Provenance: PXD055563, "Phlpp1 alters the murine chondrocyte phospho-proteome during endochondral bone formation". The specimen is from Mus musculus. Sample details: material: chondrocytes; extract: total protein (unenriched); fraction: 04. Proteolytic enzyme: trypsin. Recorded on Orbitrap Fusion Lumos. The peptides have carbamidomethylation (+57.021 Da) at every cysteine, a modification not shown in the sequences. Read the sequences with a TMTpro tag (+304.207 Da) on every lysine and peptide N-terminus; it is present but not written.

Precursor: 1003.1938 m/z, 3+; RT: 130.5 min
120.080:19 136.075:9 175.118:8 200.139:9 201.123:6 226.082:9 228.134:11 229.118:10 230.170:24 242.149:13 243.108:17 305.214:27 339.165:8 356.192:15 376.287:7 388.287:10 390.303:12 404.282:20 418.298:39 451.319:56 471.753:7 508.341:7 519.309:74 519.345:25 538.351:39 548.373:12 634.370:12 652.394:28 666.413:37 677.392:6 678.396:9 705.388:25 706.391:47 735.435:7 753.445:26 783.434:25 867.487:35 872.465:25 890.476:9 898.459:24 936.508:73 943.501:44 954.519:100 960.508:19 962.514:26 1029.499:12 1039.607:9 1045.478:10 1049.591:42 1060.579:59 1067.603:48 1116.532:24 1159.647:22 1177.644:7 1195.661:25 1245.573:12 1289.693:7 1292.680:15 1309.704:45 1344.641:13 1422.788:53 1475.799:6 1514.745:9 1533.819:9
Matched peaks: 451.319 y1 +K | 538.351 y2 +S | 652.394 y3 +N | 783.434 y4 +M | 898.459 y5 +D | 1029.499 y6 +M | 1116.532 y7 +S | 1245.573 y8 +E | 1344.641 y9 +V | 1514.745 y11 +GI | 418.298 b1 +I | 519.345 b2 +T | 666.413 b3 +F | 753.445 b4 +S | 867.487 b5 +N | 954.519 b6 +S | 1067.603 b7 +L | 1195.661 b8 +Q | 1309.704 b9 +N | 1422.788 b10 +I | 735.435 b4-18 | 936.508 b6-18 | 1049.591 b7-18 | 1177.644 b8-18 | 1292.680 b9-17 | 1533.819 b12-17 | 390.303 a1 | 1039.607 a7 | 200.139 internal-NI-28 | 201.123 internal-SL | 228.134 internal-NI | 229.118 internal-VE | 242.149 internal-LQ | 243.108 internal-QN | 356.192 internal-LQN | 120.080 imm. F | 305.214 tag ion
Sequences that fit:
1) ITFSNSLQNIAGIVESMDMNSK (very strong, 99%)
Theoretical neutral mass: 3006.5651 Da
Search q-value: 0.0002
Order not shown by the fragments: G12-I13